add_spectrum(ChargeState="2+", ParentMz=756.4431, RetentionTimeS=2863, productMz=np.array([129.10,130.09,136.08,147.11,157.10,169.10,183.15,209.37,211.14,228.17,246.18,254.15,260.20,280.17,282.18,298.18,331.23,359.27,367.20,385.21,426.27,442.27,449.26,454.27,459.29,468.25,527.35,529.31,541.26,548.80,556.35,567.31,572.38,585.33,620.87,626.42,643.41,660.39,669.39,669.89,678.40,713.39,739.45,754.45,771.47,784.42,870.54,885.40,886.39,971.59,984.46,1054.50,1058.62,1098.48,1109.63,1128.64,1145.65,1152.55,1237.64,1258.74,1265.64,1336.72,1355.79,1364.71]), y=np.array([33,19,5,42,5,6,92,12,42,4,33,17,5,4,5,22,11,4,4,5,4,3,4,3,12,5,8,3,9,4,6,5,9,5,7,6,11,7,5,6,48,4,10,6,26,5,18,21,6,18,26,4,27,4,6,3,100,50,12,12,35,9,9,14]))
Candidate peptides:
#1 GVPISSTVQAIQAIK [99%]
Modifications: none | Precursor error: -0.2 ppm | Matched intensity: 65% | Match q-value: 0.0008 | Protein: Allophycocyanin beta chain (apcB, Q01952) | Measured neutral mass: 1510.872 Da | Specificity: one end was not made by the enzyme
Assignments: 147.11 (y1), 260.20 (y2), 331.23 (y3), 459.29 (y4), 572.38 (y5), 643.41 (y6), 771.47 (y7), 870.54 (y8), 971.59 (y9), 1058.62 (y10), 1145.65 (y11), 1258.74 (y12), 1355.79 (y13), 678.40 (y13 2+), 157.10 (b2), 254.15 (b3), 454.27 (b5), 130.09 (y1-NH3), 442.27 (y4-NH3), 754.45 (y7-NH3), 1128.64 (y11-NH3), 620.87 (y12-H2O 2+), 669.39 (y13-H2O 2+), 669.89 (y13-NH3 2+), 129.10 (a2), 426.27 (a5), 183.15 (internal PI-CO), 211.14 (internal PI), 280.17 (internal PIS-H2O), 298.18 (internal PIS), 385.21 (internal PISS), 585.33 (internal PISSTV)

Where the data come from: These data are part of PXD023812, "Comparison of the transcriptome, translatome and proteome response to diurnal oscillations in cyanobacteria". The sample is from Synechocystis sp. PCC 6803 substr. GT-I. Sample details: strain: PCC 6803 substrain GT-I; material: cells; medium: BG-11; setting: turbidostat photobioreactor, artificial day-night light regime, 7% CO2. Digestion: trypsin. The measurements used Q Exactive HF as the mass spectrometer and HCD for fragmentation.